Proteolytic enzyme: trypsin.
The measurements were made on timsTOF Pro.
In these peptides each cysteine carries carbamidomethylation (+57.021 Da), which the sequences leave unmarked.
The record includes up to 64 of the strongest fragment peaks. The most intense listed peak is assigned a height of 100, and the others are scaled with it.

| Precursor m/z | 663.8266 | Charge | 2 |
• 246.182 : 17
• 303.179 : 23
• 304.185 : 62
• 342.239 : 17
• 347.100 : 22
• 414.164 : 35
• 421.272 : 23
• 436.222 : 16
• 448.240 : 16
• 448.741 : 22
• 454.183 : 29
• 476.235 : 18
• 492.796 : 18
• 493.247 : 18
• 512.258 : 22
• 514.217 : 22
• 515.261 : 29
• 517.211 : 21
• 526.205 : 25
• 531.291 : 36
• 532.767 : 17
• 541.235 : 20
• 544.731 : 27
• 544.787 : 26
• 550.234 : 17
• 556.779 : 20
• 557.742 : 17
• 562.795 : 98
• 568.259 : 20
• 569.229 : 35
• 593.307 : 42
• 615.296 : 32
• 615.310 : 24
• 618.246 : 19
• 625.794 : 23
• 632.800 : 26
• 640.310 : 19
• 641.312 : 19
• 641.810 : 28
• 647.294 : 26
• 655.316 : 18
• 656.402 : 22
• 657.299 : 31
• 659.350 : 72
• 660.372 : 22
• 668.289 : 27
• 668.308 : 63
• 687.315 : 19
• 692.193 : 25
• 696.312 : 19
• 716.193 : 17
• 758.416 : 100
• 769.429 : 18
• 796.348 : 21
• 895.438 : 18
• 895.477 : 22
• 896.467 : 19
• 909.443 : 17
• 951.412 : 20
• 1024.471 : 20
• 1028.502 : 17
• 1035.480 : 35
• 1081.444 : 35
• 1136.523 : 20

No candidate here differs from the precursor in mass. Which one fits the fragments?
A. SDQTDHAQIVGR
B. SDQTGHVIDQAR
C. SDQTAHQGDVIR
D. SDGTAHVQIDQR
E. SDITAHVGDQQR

Option D. Series b and y, matched ions: 3 for A, 3 for B, 3 for C, 12 for D and 3 for E.

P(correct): 99%
Fragment ions: 303.18: y2; 414.16: b5-H2O; 448.24: y7++; 531.29: y4; 541.24: a6; 562.80: y10++; 568.26: b11-NH3++; 569.23: b6; 640.31: a7; 655.32: precursor-NH3++; 659.35: y5; 668.31: b7; 758.42: y6; 796.35: b8; 895.48: y7; 909.44: b9; 1024.47: b10